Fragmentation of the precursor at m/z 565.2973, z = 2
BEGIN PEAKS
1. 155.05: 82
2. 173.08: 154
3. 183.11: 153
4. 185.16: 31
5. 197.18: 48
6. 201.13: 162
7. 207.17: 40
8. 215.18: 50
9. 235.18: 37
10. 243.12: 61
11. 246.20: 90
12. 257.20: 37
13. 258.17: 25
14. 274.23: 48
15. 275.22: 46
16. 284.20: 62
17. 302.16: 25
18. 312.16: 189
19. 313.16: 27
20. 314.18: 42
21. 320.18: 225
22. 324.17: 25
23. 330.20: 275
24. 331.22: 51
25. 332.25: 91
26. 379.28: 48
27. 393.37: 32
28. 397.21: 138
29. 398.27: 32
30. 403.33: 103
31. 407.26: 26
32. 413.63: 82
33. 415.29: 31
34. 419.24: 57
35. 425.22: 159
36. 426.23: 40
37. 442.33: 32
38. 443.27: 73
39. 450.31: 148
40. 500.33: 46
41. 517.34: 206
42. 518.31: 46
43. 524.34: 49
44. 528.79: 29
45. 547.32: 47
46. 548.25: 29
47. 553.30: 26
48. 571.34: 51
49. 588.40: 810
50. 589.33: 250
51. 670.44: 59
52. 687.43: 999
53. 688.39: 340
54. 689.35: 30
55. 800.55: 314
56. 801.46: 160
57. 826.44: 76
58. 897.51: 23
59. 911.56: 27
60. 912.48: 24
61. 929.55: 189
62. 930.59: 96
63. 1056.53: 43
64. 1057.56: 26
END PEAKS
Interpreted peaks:
- 173.08: a2
- 183.11: b2-H2O
- 201.13: b2
- 257.20: y2-H2O
- 275.22: y2
- 302.16: a3
- 312.16: b3-H2O
- 314.18: y3-H2O
- 330.20: b3
- 332.25: y3
- 403.33: y4
- 415.29: a4
- 425.22: b4-H2O
- 443.27: b4
- 500.33: y5-NH3
- 517.34: y5
- 518.31: y5 isotope
- 524.34: b5-H2O
- 571.34: y6-NH3
- 588.40: y6
- 589.33: y6 isotope
- 670.44: y7-NH3
- 687.43: y7
- 688.39: y7 isotope
- 800.55: y8
- 801.46: y8 isotope
- 911.56: y9-H2O
- 929.55: y9
- 930.59: y9 isotope
Matches:
1) EAEIVANAGQK (99%)
PTMs: none
Elemental formula: C47H80N14O18
Calculated mass: 1128.5775 Da
Precursor mass error: +2.3 ppm
Intensity explained: 73%
Neutral mass: 1128.580 Da

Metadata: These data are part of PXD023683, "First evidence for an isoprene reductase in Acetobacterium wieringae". The sample: organism: enrichment culture (Acetobacterium wieringae and Comamonas sp.); material: cells; medium: H2/bicarbonate minimal medium; treatment: isoprene; time: 10 days. Enzymatic digestion was performed using trypsin. Fragmentation by HCD; spectra measured on Orbitrap Fusion Lumos. The fragment scans are low resolution (about ±0.5 m/z).